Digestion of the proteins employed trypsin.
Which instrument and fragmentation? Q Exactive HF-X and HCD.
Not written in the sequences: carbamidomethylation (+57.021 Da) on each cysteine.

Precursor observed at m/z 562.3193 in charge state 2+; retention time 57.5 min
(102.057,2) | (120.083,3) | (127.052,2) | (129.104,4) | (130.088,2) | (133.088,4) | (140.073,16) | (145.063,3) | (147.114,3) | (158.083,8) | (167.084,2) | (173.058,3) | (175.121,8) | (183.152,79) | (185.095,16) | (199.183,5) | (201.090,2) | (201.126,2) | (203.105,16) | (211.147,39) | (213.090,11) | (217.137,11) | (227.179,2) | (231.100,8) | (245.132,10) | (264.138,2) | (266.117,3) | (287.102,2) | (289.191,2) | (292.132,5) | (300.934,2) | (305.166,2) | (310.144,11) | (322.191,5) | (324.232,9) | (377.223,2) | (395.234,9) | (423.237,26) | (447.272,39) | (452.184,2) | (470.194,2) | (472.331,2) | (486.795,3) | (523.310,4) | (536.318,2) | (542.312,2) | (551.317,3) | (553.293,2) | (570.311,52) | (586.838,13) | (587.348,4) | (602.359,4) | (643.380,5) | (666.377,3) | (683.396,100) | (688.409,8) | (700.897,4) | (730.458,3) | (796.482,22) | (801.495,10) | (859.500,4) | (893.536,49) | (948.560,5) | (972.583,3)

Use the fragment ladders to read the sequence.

Precursor at m/z 562.3193 and 2+, hence neutral mass 1122.624 Da.

Reading from the C-terminal end, the y series starts at water plus a proton (19.018):
y1 175.121: +156.103 = R
y2 322.191: +147.070 = F
y3 423.237: +101.046 = T
y4 570.311: +147.074 = F
y5 683.396: +113.085 = L/I
y6 796.482: +113.086 = L/I
y7 893.536: +97.054 = P
Last y ion to whole peptide (MH+): 230.10 = maybe E + T, or M + V; order not shown

Putting the steps together: {230.10}PLLFTFR. This is not a full sequence. L = Leu or Ile.

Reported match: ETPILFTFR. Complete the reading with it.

230.10 = ET (calculated 230.090)
The peptide's calculated mass is 1122.607 Da.

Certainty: 99%
Fragment annotation: 175.121 is y1 +R, 322.191 is y2 +F, 423.237 is y3 +T, 570.311 is y4 +F, 683.396 is y5 +L, 796.482 is y6 +I, 893.536 is y7 +P, 447.272 is y7^2+, 231.100 is b2 +ET, 305.166 is y2-NH3, 213.090 is b2-H2O, 310.144 is b3-H2O, 536.318 is b5-H2O, 102.057 is a1, 203.105 is a2, 183.152 is internal PI-CO, 199.183 is internal IL-CO, 211.147 is internal PI, 227.179 is internal IL, 324.232 is internal PIL, 120.083 is F immonium
Probable co-eluting peptide: DGNDLAEIEKAIEAAK (3+, m/z 562.96): 147.114 is y1, 173.058 is b2, 287.102 is b3, 289.191 is y3, 602.359 is y6, 730.458 is y7, 859.500 is y8, 972.583 is y9